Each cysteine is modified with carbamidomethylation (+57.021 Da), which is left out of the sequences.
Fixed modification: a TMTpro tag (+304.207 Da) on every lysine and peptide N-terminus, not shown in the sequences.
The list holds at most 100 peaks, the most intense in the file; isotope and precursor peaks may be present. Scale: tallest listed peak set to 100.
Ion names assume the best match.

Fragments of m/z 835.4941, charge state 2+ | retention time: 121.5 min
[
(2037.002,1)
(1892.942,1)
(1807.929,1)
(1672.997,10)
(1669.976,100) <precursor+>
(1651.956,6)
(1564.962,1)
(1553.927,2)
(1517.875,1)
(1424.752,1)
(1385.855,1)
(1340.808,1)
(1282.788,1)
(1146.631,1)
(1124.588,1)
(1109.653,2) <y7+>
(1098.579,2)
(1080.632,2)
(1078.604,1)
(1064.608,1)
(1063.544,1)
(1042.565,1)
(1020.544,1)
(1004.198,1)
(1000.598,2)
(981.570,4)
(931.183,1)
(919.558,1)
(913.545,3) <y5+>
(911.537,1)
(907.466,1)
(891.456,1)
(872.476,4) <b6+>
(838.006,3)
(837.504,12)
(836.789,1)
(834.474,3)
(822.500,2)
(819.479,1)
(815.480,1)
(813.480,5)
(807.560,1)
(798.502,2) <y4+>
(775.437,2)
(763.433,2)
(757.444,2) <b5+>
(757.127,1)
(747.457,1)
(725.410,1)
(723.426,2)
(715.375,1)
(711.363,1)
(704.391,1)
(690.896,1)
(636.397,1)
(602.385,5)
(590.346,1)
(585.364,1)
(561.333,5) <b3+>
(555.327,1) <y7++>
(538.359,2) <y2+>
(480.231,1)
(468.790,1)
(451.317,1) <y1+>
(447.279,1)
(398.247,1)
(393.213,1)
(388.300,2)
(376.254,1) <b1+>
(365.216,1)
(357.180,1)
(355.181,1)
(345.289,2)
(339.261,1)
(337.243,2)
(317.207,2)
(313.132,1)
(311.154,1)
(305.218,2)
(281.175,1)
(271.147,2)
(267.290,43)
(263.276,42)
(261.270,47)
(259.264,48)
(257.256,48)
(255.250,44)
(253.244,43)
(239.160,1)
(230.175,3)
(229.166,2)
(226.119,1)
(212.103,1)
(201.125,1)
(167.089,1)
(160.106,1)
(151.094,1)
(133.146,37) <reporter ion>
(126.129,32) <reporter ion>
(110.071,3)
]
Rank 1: AANPVDFLSK (90%)
Error: +2.4 ppm | Explained intensity: 30% | Cleavages seen: 6 of 9 | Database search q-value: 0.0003 | From protein: pre-rRNA processing protein FTSJ3 (Ftsj3, G3HCU9) | Protein positions: 260-269 | Species: Cricetulus griseus | Observed mass: 1668.974 Da

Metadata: The sample was sourced from Cricetulus griseus. Conditions of this sample: run type: fraction series; strain: CHO-K1 GS; material: cells; extract: tryptic peptides, high pH reversed-phase fraction; fraction: fraction 4. The enzyme used for digestion was trypsin. Instrument of acquisition: timsTOF Pro.